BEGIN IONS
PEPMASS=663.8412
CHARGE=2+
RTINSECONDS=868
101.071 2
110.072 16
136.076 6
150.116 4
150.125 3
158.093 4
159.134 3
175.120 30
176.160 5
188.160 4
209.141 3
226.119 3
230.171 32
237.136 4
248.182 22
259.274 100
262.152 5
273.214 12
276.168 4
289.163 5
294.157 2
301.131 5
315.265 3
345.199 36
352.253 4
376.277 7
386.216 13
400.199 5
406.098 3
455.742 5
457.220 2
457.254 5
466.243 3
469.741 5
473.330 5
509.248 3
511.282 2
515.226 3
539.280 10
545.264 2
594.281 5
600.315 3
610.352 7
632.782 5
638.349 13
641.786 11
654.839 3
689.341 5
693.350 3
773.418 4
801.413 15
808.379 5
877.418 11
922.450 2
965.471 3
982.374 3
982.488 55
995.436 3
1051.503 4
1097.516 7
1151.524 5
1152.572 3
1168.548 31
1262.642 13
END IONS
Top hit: [TMT6plex]-N[Deamidated]GHVYHVDR (confidence 0.99)
Modified residues: a TMT 6/10/11-plex tag on the N-terminus and deamidation on N1
Molecular formula: C55[13C]4H88N17[15N]O17
Monoisotopic mass: 1325.6679 Da
Mass error: -0.1 ppm
Intensity explained: 43%
From protein: Putative ABC transporter substrate-binding lipoprotein YhfQ (yhfQ, C0SP94)
Species: Bacillus subtilis
Neutral mass: 1325.668 Da
What each peak is: 110.072 immonium H; 136.076 immonium Y; 158.093 y1-NH3; 175.120 y1; 230.171 intact tag; 294.157 internal-GHV; 345.199 b1; 400.199 internal-HVY; 457.220 internal-GHVY; 469.741 b6²⁺; 509.248 y4-NH3; 511.282 a3; 515.226 internal-YHVD; 539.280 b3; 610.352 a4; 638.349 b4; 654.839 parent-H2O²⁺; 689.341 y5; 773.418 a5; 801.413 b5; 965.471 y8-NH3; 982.488 y8; 1152.572 b8

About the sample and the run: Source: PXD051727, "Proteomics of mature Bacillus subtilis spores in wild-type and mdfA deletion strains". Sampled organism(s): Bacillus subtilis PY79. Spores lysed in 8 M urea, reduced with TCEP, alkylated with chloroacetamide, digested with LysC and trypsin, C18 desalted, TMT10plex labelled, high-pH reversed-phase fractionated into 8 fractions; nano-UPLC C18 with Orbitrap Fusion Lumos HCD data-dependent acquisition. The sample: strain: PY79; material: mature spores; extract: high pH reversed-phase peptide fraction; fraction: 1. Enzymatic digestion was performed using trypsin.